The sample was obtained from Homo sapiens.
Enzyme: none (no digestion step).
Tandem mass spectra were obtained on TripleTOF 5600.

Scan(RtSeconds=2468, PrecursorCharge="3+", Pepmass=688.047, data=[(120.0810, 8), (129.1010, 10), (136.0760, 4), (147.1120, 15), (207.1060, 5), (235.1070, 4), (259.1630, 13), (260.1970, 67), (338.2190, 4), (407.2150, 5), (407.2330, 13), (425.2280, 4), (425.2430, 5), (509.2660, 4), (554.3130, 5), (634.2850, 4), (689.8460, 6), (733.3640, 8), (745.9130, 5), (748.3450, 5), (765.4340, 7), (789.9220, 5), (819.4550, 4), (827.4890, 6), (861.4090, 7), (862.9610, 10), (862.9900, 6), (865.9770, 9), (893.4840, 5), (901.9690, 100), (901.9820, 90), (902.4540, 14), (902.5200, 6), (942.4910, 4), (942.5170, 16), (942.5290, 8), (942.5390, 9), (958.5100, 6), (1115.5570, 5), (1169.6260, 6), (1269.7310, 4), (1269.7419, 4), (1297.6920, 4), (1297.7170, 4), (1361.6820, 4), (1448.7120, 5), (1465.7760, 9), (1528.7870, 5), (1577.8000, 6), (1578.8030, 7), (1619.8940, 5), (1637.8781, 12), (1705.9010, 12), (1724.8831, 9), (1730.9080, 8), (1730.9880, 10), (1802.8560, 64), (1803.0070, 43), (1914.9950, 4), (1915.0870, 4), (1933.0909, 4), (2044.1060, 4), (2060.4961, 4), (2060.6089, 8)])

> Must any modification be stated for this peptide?
Yes, this peptide has cyclisation to pyroglutamate on the N-terminus.

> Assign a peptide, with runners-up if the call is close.
(-17.03)-QLLSFVRDLNQYRADIK
How sure: very high

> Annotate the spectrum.
y1: 147.1120
y2: 260.1970
y6: 765.4340
y7: 893.4840
y12 2+: 745.9130
y13: 1637.8781
y13 2+: 819.4550
y14: 1724.8831
y14 2+: 862.9610
b3: 338.2190
b4: 425.2430
b7: 827.4890
b8: 942.5170
b10: 1169.6260
b11: 1297.6920
b15 2+: 901.9690
b16 2+: 958.5100
y1-H2O: 129.1010
y13-H2O: 1619.8940
y16-H2O: 1933.0909
b2-H2O: 207.1060
b4-H2O: 407.2330
b5-H2O: 554.3130
int(SF): 235.1070
imm F: 120.0810
imm Y: 136.0760